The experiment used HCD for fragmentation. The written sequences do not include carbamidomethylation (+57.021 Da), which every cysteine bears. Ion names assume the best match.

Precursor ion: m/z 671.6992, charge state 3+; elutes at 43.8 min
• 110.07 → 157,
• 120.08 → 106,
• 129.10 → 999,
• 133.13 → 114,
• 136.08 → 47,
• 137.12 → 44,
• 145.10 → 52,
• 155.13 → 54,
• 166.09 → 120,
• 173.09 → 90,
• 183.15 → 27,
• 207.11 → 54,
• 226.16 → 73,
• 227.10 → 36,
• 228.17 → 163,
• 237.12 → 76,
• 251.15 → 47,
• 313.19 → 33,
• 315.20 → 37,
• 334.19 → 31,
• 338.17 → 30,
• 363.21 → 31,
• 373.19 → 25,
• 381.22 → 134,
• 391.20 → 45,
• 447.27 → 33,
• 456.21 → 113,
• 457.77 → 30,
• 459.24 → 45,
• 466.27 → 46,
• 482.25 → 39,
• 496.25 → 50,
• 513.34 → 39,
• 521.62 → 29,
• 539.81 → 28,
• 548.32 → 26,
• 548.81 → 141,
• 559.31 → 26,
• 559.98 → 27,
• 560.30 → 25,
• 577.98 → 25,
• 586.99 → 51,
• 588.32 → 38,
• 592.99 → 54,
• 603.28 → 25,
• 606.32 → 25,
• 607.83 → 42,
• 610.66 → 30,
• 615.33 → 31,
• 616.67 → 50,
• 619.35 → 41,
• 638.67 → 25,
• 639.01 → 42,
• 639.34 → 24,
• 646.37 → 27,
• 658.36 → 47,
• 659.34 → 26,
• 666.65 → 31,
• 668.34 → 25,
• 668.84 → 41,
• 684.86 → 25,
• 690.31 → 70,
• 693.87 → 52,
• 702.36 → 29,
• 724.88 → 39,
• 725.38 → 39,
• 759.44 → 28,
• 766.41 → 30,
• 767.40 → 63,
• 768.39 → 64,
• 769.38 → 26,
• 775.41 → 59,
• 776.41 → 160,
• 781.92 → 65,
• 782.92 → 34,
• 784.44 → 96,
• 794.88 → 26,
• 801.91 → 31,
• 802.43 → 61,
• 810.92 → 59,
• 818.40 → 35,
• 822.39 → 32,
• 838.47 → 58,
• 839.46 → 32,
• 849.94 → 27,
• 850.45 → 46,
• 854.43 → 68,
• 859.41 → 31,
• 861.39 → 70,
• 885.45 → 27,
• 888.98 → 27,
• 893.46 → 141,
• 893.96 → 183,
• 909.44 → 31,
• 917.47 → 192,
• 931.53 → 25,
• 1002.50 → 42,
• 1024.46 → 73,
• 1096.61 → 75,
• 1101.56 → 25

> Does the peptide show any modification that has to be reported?
The answer is no.

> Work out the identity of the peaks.
917.47: b8
893.96: y16^2 13C
228.17: b2
776.41: y14^2
110.07: immonium H
548.81: y10^2
893.46: y16^2
166.09: y1
456.21: internal-PKDD
120.08: immonium F
784.44: y7
237.12: y2
1096.61: y10
781.92: b14^2
767.40: y14-H2O^2
838.47: b15^2
459.24: b8^2
619.35: internal-PVHLTA
588.32: y5
315.20: b3
313.19: internal-PSK
447.27: internal-PVHL
615.33: b11^2
334.19: internal-PVH
338.17: y3
539.81: y10-H2O^2
646.37: internal-PSKPVH
888.98: b16^2
849.94: y15^2
548.32: internal-PVHLT
1101.56: b10
606.32: y11^2
638.67: y17^3

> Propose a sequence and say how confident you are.
VKSFPKDDPSKPVHLTAF
Chance of being right: 0.99